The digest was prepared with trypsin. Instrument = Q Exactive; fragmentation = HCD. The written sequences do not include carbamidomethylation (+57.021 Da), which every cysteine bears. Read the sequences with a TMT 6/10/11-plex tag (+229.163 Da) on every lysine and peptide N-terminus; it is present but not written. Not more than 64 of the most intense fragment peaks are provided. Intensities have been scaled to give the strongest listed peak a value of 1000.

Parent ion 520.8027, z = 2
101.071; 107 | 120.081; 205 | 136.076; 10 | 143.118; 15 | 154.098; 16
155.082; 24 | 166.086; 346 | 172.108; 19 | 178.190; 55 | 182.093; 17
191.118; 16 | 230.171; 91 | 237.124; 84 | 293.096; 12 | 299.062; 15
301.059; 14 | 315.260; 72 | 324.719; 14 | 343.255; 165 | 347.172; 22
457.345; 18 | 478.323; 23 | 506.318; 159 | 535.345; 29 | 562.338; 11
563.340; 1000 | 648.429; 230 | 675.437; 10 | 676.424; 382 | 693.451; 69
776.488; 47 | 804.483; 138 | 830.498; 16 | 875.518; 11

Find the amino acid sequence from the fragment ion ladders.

Precursor m/z = 520.8027, charge = 2+, neutral mass = 1039.591 Da.

b series from the N-terminal end, starting value H+ (1.007):
b1 343.255: +342.248 = L/I with the terminal +229.16
b2 506.318: +163.063 = Y
b3 563.340: +57.022 = G
b4 676.424: +113.084 = L/I
b5 804.483: +128.059 = Q
b6 875.518: +71.035 = A
Between the last b ion and the whole peptide (MH+ - H2O): 147.07 = F

Match: LYGIQAF, calculated mass 1039.591 Da. Caveat: nothing in these steps tells L from I.

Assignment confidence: 0.99
Labelled peaks:
101.071,imm. Q
120.081,imm. F
136.076,imm. Y
166.086,y1
230.171,whole tag
237.124,y2
315.260,a1
343.255,b1
347.172,y3-H2O
478.323,a2
506.318,b2
535.345,a3
563.340,b3
648.429,a4
676.424,b4
776.488,a5
804.483,b5
875.518,b6